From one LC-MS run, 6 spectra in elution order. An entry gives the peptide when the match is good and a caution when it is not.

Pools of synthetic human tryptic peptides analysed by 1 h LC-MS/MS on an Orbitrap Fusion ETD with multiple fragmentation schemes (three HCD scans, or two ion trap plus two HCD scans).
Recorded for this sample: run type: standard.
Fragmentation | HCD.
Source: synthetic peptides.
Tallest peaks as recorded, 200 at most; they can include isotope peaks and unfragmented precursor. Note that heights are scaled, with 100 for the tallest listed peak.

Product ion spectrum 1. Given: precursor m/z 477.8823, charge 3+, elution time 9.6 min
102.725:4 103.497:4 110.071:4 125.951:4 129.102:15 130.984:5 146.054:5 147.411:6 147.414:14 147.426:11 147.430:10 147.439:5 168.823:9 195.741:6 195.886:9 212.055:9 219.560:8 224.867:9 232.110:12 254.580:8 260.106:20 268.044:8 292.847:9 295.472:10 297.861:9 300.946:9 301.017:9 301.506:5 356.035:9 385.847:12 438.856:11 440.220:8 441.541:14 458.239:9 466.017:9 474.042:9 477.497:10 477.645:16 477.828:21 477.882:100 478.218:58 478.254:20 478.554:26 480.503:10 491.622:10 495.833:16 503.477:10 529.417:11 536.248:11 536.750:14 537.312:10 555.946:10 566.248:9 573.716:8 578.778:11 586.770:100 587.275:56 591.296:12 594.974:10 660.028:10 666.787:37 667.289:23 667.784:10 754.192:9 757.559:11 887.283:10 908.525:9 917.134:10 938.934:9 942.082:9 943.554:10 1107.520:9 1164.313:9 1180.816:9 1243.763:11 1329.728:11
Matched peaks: {"110.07": "imm(H)", "129.10": "y1-H2O", "232.11": "a2", "260.11": "b2", "477.88": "p+++", "478.22": "p+++ iso1", "478.55": "p+++ iso2", "536.25": "y9++", "536.75": "y9++ iso1", "586.77": "y10++", "587.28": "y10++ iso1", "666.79": "y11++", "667.29": "y11++ iso1", "667.78": "y11++ iso2"}
Best candidate: VC[+57.0215]TGEKPHEC[+57.0215]SK (very likely)

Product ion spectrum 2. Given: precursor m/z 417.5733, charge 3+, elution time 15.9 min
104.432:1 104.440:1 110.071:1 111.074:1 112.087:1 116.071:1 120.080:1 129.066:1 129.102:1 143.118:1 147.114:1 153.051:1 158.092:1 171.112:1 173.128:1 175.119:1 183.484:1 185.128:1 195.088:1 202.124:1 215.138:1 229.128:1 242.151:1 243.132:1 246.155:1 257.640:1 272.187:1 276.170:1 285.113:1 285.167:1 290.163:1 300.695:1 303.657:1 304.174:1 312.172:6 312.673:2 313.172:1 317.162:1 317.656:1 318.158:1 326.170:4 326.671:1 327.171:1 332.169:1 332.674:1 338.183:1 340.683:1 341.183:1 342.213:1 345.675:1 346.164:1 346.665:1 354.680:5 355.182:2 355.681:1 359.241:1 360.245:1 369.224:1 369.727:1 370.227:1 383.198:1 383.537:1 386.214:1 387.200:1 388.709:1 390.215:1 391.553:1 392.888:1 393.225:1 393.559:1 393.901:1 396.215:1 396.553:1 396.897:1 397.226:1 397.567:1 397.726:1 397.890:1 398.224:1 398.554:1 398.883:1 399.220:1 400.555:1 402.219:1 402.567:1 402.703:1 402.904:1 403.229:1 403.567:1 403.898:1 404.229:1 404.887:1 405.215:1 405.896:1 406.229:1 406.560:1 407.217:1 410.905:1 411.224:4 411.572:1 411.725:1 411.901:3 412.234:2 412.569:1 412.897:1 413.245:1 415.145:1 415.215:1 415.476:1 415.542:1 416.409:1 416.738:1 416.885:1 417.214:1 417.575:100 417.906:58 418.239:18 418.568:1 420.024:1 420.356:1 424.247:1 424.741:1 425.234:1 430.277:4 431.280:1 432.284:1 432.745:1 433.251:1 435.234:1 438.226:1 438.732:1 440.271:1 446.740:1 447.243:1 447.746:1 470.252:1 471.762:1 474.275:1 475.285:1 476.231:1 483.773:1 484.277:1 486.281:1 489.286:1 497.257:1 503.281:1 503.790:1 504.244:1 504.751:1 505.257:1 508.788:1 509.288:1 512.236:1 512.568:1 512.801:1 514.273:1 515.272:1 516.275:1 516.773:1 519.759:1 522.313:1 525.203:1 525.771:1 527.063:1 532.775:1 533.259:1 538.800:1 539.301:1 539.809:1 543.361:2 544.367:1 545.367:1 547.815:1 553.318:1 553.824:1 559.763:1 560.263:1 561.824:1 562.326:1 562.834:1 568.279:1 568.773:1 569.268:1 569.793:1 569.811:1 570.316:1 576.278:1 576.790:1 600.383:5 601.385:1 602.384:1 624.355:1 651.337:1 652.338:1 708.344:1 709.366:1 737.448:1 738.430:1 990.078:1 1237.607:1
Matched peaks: {"110.07": "imm(H)", "111.07": "imm(H) iso1", "112.09": "imm(R-NH3)", "129.07": "b2", "143.12": "int(GL-CO)", "158.09": "y1-NH3", "171.11": "int(GL)", "175.12": "y1", "185.13": "int(LA)", "195.09": "int(HG)", "229.13": "y2-NH3", "242.15": "int(GLA)", "246.16": "y2", "257.64": "b5++", "272.19": "y5++", "285.17": "b3", "300.70": "y6++", "317.16": "b6-H2O++", "317.66": "b6-NH3++", "318.16": "b6-NH3++ iso1", "326.17": "b6++", "326.67": "b6++ iso1", "327.17": "b6++ iso2", "342.21": "y3-NH3", "345.68": "b7-H2O++", "346.16": "b7-NH3++", "346.67": "b7-NH3++ iso1", "354.68": "b7++", "355.18": "b7++ iso1", "355.68": "b7++ iso2", "359.24": "y3", "360.25": "y3 iso1", "369.22": "y7++", "369.73": "y7++ iso1", "370.23": "y7++ iso2", "386.21": "b4", "402.22": "b8-H2O++", "411.22": "b8++", "411.57": "p-H2O+++", "411.73": "b8++ iso1", "411.90": "p-NH3+++", "412.23": "p-NH3+++ iso1", "412.57": "p-NH3+++ iso2", "417.58": "p+++", "417.91": "p+++ iso1", "418.24": "p+++ iso2", "424.74": "y8-NH3++", "430.28": "y4", "431.28": "y4 iso1", "432.28": "y4 iso2", "438.23": "b9-NH3++", "446.74": "b9++", "447.24": "b9++ iso1", "447.75": "b9++ iso2", "483.77": "y9++", "484.28": "y9++ iso1", "486.28": "a5", "503.28": "b10++", "514.27": "b5", "515.27": "b5 iso1", "516.28": "b5 iso2", "538.80": "b11++", "539.30": "b11++ iso1", "543.36": "y5", "544.37": "y5 iso1", "545.37": "y5 iso2", "553.32": "y10-NH3++", "553.82": "y10-NH3++ iso1", "561.82": "y10++", "562.33": "y10++ iso1", "600.38": "y6", "601.39": "y6 iso1", "602.38": "y6 iso2", "651.34": "b6", "652.34": "b6 iso1", "737.45": "y7"}
Best candidate: GARTQHGLALAR (near certain)

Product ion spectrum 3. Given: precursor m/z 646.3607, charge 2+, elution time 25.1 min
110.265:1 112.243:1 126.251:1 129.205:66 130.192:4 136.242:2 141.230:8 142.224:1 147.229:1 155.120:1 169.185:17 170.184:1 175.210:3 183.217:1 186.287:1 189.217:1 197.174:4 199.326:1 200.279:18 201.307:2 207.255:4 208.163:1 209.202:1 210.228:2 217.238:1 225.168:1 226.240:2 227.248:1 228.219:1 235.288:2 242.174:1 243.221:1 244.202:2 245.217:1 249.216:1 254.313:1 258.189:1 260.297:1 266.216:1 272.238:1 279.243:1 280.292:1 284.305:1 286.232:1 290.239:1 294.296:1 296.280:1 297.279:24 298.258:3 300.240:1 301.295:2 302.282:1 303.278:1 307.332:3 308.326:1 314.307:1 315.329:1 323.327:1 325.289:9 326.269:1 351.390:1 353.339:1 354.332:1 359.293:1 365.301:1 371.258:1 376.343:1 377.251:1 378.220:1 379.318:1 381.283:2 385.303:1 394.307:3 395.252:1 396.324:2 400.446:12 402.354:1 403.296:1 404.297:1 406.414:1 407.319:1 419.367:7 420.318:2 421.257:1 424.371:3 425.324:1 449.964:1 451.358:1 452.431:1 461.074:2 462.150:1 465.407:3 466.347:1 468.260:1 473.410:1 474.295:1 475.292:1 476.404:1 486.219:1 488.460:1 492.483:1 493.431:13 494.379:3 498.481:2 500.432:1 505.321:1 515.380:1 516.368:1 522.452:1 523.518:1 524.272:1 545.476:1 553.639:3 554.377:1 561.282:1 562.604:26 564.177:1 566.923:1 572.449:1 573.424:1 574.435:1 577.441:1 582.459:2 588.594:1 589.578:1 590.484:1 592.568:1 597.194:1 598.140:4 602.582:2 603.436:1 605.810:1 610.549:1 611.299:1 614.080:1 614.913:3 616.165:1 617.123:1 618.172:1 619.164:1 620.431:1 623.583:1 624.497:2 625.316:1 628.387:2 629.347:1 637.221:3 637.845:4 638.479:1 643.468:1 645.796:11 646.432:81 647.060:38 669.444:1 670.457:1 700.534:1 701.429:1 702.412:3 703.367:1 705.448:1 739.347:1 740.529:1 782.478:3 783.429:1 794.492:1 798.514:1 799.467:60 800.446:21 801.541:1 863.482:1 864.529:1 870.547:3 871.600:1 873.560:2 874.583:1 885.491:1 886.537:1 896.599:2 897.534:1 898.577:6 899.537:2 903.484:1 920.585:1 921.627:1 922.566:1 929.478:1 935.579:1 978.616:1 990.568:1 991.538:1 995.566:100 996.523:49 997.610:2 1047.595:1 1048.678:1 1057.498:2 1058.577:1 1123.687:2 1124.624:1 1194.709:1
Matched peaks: {"637.85": "p-NH3++"}
Best candidate: PAKPVPGPEPFR (toss-up)

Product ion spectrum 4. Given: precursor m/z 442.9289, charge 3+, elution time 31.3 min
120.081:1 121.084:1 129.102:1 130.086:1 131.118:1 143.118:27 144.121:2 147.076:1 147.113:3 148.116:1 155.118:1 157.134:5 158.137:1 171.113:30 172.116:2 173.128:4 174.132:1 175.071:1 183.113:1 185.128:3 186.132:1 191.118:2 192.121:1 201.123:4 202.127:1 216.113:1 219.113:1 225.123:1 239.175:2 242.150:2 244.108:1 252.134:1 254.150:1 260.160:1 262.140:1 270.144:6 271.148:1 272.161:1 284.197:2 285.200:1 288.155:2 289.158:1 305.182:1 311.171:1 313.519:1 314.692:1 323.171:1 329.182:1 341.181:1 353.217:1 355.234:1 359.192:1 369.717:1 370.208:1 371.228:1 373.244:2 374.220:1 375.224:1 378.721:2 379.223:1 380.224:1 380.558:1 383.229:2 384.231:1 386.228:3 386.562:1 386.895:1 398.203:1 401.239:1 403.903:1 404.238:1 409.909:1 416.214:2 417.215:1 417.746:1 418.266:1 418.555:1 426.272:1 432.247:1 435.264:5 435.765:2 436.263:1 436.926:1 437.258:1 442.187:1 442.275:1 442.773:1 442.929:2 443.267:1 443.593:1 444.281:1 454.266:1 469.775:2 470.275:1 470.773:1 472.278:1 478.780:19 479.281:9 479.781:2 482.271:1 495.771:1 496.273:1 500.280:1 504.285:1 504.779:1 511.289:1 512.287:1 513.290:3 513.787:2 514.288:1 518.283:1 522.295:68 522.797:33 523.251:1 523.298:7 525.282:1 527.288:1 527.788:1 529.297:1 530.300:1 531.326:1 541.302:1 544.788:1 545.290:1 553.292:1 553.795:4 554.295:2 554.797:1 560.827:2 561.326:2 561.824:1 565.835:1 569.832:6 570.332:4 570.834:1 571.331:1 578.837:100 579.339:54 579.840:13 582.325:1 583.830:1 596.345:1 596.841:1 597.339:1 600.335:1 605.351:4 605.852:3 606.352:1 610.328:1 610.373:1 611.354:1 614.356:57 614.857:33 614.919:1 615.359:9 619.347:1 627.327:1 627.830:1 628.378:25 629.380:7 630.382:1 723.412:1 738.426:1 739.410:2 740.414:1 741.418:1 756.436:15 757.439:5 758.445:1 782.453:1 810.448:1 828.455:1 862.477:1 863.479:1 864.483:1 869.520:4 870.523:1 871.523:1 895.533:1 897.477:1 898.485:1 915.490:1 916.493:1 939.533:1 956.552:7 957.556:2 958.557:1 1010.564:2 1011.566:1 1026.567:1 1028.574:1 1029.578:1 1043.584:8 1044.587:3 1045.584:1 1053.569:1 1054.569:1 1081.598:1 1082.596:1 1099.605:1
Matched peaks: {"129.10": "y1-H2O", "130.09": "y1-NH3", "143.12": "a2", "144.12": "a2 iso1", "147.08": "int(SS-CO)", "147.11": "y1", "148.12": "y1 iso1", "157.13": "int(AL-CO)", "158.14": "int(AL-CO) iso1", "171.11": "b2", "172.12": "b2 iso1", "173.13": "int(LS-CO)", "174.13": "int(LS-CO) iso1", "175.07": "int(SS)", "183.11": "int(LS-H2O)", "185.13": "int(AL)", "186.13": "int(AL) iso1", "201.12": "int(LS)", "202.13": "int(LS) iso1", "242.15": "int(IQ)", "254.15": "int(ALS-H2O)", "262.14": "y2", "270.14": "int(LSS-H2O)", "271.15": "int(LSS-H2O) iso1", "272.16": "int(ALS)", "284.20": "b3", "285.20": "b3 iso1", "288.16": "int(LSS)", "289.16": "int(LSS) iso1", "311.17": "int(SIQ-H2O)", "314.69": "y5++", "329.18": "int(SIQ)", "353.22": "b4-H2O", "359.19": "int(ALSS)", "369.72": "y6-H2O++", "370.21": "y6-NH3++", "371.23": "b4", "378.72": "y6++", "379.22": "y6++ iso1", "386.23": "y10+++", "386.56": "y10+++ iso1", "386.90": "y10+++ iso2", "401.24": "int(LSSI)", "409.91": "y11+++", "416.21": "int(SSIQ)", "417.22": "int(SSIQ) iso1", "435.26": "y7++", "435.77": "y7++ iso1", "436.26": "y7++ iso2", "436.93": "p-H2O+++", "437.26": "p-H2O+++ iso1", "442.93": "p+++", "443.27": "p+++ iso1", "469.78": "y8-H2O++", "470.28": "y8-H2O++ iso1", "470.77": "y8-H2O++ iso2", "478.78": "y8++", "479.28": "y8++ iso1", "479.78": "y8++ iso2", "482.27": "int(PRLD)", "513.29": "y9-H2O++", "513.79": "y9-H2O++ iso1", "514.29": "y9-H2O++ iso2", "522.30": "y9++", "522.80": "y9++ iso1", "523.30": "y9++ iso2", "531.33": "y4", "569.83": "y10-H2O++", "570.33": "y10-H2O++ iso1", "570.83": "y10-H2O++ iso2", "571.33": "y10-H2O++ iso3", "578.84": "y10++", "579.34": "y10++ iso1", "579.84": "y10++ iso2", "582.33": "b11-NH3++", "605.35": "y11-H2O++", "605.85": "y11-H2O++ iso1", "606.35": "y11-H2O++ iso2", "611.35": "y5-NH3", "614.36": "y11++", "614.86": "y11++ iso1", "615.36": "y11++ iso2", "628.38": "y5", "629.38": "y5 iso1", "630.38": "y5 iso2", "738.43": "y6-H2O", "739.41": "y6-NH3", "740.41": "y6-NH3 iso1", "741.42": "y6-NH3 iso2", "756.44": "y6", "757.44": "y6 iso1", "758.45": "y6 iso2", "869.52": "y7", "870.52": "y7 iso1", "871.52": "y7 iso2", "939.53": "y8-NH3", "956.55": "y8", "957.56": "y8 iso1", "958.56": "y8 iso2", "1026.57": "y9-NH3", "1043.58": "y9", "1044.59": "y9 iso1", "1045.58": "y9 iso2"}
Best candidate: VALSSIQPRLDK (near certain)

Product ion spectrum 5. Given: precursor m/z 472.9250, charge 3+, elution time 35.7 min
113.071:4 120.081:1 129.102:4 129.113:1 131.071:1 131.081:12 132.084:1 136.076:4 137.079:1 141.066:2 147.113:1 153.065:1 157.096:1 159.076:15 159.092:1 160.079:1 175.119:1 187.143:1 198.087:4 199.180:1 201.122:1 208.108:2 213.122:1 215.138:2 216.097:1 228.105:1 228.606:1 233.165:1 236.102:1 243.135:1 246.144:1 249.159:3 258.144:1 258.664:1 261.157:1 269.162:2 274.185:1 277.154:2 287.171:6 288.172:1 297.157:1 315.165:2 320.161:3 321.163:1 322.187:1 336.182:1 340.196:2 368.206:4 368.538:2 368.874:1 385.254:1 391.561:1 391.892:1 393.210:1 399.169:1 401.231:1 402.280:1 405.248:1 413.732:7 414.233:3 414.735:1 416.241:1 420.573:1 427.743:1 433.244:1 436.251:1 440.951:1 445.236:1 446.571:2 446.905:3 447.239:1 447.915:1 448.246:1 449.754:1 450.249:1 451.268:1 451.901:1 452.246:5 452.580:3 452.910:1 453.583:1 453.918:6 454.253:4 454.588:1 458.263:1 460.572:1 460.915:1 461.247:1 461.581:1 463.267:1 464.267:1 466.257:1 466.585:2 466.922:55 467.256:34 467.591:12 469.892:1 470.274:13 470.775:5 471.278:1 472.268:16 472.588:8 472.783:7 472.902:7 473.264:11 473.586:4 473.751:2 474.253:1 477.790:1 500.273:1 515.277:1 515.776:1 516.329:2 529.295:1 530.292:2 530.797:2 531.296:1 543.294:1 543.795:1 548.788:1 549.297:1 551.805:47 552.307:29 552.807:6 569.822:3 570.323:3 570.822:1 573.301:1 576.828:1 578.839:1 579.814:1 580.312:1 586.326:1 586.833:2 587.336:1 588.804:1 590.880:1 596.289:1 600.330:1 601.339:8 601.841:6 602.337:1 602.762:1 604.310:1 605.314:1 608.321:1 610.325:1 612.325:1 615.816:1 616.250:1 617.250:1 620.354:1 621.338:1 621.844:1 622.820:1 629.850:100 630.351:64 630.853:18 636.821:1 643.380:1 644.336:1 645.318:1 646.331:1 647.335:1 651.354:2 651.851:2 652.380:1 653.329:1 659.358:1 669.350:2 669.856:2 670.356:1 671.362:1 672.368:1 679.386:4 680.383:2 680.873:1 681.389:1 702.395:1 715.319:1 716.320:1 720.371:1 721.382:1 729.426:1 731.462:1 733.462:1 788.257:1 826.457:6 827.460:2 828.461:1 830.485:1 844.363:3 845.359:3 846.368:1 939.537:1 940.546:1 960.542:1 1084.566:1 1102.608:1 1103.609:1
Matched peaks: {"120.08": "imm(F)", "129.10": "int(GV-CO)", "129.11": "imm(R)", "131.08": "a2", "132.08": "a2 iso1", "136.08": "imm(Y)", "137.08": "imm(Y) iso1", "141.07": "b2-H2O", "157.10": "int(GV)", "159.08": "b2", "160.08": "b2 iso1", "175.12": "y1", "198.09": "b3-H2O", "216.10": "b3", "249.16": "int(YL-CO)", "258.14": "int(TGV)", "258.66": "y4++", "274.19": "y2", "277.15": "int(YL)", "287.17": "a4", "288.17": "a4 iso1", "297.16": "b4-H2O", "315.17": "b4", "320.16": "int(GVY)", "321.16": "int(GVY) iso1", "340.20": "y5++", "385.25": "y3-NH3", "401.23": "y9+++", "402.28": "y3", "413.73": "y6++", "414.23": "y6++ iso1", "414.74": "y6++ iso2", "433.24": "int(GVYL)", "453.92": "y11+++", "454.25": "y11+++ iso1", "454.59": "y11+++ iso2", "466.92": "p-H2O+++", "467.26": "p-H2O+++ iso1", "467.59": "p-H2O+++ iso2", "470.27": "y7++", "470.78": "y7++ iso1", "471.28": "y7++ iso2", "516.33": "y4", "543.29": "y8-NH3++", "543.80": "y8-NH3++ iso1", "551.81": "y8++", "552.31": "y8++ iso1", "552.81": "y8++ iso2", "573.30": "b6-H2O", "601.34": "y9++", "601.84": "y9++ iso1", "621.34": "y10-NH3++", "621.84": "y10-NH3++ iso1", "629.85": "y10++", "630.35": "y10++ iso1", "630.85": "y10++ iso2", "671.36": "y11-H2O++", "679.39": "y5", "680.38": "y5 iso1", "681.39": "y5 iso2", "720.37": "b7-H2O", "826.46": "y6", "827.46": "y6 iso1", "828.46": "y6 iso2", "939.54": "y7", "940.55": "y7 iso1", "1102.61": "y8", "1103.61": "y8 iso1"}
Best candidate: GTGVYLFYNKVR (near certain)

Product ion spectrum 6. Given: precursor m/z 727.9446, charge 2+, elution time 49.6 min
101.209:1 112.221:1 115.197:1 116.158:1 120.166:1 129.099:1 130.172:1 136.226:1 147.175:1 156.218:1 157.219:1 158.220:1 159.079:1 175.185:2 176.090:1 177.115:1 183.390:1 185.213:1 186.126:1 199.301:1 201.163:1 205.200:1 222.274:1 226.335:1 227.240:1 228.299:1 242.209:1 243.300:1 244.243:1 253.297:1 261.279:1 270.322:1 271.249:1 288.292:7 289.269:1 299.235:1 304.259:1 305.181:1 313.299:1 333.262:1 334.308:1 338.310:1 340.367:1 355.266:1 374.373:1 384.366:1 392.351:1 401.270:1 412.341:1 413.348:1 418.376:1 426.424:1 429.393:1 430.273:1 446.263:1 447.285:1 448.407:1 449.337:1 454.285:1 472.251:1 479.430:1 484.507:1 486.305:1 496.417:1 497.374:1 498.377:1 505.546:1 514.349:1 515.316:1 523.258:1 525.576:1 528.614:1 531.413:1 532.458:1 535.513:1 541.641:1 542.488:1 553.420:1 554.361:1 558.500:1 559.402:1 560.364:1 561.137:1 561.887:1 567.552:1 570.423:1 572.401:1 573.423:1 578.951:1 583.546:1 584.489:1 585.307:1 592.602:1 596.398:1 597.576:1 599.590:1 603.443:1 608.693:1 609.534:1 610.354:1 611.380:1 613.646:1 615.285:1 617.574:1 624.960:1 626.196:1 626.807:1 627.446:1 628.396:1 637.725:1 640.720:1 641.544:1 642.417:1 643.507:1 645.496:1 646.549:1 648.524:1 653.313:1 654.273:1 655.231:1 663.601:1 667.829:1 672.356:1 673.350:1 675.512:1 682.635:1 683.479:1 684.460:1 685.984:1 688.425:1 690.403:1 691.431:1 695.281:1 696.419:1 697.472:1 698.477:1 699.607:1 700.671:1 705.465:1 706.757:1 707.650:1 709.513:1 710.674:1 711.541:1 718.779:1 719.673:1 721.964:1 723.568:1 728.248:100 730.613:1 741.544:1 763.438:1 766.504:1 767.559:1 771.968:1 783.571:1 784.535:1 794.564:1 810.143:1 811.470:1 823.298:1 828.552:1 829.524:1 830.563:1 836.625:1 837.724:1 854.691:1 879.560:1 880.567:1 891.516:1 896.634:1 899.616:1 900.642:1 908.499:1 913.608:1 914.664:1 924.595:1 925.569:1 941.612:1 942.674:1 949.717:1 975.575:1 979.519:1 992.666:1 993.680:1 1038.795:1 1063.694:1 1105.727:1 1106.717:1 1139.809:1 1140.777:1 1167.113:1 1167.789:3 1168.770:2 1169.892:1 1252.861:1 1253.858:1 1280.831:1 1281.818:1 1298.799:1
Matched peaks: {"610.35": "y5-NH3", "811.47": "b7-NH3", "941.61": "b8", "1105.73": "y9-NH3"}
Best candidate: FGQLLLRLPEIR (toss-up)